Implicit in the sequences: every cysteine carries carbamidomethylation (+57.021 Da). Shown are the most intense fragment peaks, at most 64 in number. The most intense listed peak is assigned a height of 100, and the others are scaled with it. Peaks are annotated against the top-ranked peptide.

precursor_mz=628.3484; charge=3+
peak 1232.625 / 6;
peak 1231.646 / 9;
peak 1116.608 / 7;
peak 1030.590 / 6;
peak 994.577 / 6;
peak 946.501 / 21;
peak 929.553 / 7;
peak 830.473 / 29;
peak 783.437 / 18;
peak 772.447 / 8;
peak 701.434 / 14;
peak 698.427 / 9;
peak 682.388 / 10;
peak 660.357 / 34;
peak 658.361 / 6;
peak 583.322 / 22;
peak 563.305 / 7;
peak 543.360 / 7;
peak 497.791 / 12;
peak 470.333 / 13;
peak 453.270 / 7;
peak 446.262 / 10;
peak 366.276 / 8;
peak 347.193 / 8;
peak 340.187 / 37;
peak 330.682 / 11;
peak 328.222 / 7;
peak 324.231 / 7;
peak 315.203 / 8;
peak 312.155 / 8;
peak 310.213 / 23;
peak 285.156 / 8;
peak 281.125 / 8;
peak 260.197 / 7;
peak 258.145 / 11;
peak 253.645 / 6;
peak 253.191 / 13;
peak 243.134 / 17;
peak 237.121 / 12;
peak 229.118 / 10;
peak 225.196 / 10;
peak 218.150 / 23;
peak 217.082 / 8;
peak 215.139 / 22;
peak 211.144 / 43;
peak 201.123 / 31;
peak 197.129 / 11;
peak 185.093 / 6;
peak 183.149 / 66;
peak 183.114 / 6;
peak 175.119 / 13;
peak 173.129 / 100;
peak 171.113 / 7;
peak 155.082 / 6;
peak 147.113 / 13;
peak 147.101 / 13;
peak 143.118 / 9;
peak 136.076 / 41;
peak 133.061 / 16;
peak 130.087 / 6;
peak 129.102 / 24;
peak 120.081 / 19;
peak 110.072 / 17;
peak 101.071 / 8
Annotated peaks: 110.072 = imm. H, 129.102 = y1-18, 130.087 = y1-17, 136.076 = imm. Y, 147.113 = y1, 173.129 = a2, 183.114 = b2-18, 201.123 = b2, 218.150 = y2, 285.156 = ING internal, 324.231 = LPL internal, 340.187 = PLE internal, 347.193 = y3, 446.262 = y4, 453.270 = LPLE internal, 583.322 = y5, 682.388 = y6, 783.437 = y7, 946.501 = y8, 1116.608 = y10
Candidates:
#1 SLPLEINGLYTVHVEAK (prob. 99%)
Mods: none
Elemental formula: C86H139N21O26
Precursor mass error: +1.8 ppm
Bond coverage: 10 of 16
Organism: Chlamydomonas reinhardtii
Peptide ends: one end was not made by the enzyme

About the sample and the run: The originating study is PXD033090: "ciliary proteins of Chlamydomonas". This sample is of Chlamydomonas reinhardtii origin. Experimental condition: strain: 21gr (CC-1690, mt+); genotype: wild type; material: cilia. Proteins were digested with trypsin. Data were collected with HCD fragmentation on Q Exactive HF.